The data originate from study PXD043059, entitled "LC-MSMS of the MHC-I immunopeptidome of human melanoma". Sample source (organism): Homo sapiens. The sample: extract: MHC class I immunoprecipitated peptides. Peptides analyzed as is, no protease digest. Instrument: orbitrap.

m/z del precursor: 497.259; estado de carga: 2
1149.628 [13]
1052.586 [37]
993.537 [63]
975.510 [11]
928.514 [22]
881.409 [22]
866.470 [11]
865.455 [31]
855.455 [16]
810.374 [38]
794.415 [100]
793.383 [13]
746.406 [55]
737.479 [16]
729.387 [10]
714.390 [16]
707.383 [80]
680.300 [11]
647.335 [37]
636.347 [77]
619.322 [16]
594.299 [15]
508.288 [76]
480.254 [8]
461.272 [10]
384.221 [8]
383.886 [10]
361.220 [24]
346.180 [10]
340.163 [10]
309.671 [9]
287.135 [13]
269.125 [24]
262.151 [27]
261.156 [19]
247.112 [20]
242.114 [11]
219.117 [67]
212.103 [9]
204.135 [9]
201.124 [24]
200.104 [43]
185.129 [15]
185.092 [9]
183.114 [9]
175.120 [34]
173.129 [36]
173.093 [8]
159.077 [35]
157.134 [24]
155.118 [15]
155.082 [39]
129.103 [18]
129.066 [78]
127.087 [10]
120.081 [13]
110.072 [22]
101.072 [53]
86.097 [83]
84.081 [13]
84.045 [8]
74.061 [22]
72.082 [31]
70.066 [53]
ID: GAASAQFVSR (very high, 99%)
Theoretical neutral mass: 992.5039 Da; Matched intensity: 44%; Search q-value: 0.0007; Protein match: Importin-4 (IPO4, Q8TEX9); Protein positions: 890-899; Residues the ladder does not order: G1-A2
Peak annotations: y1+ at 175.12, y2+ at 262.15, y3+ at 361.22, y4+ at 508.29, y5+ at 636.35, y6+ at 707.38, y7+ at 794.42, y8+ at 865.46, b2+ at 129.07, b3+ at 200.10, b4+ at 287.14, y5-NH3+ at 619.32, y5-H2O++ at 309.67, b4-H2O+ at 269.13, b5-H2O+ at 340.16, a2+ at 101.07, int. AS at 159.08, imm(V) at 72.08, imm(Q-NH3) at 84.05, imm(F) at 120.08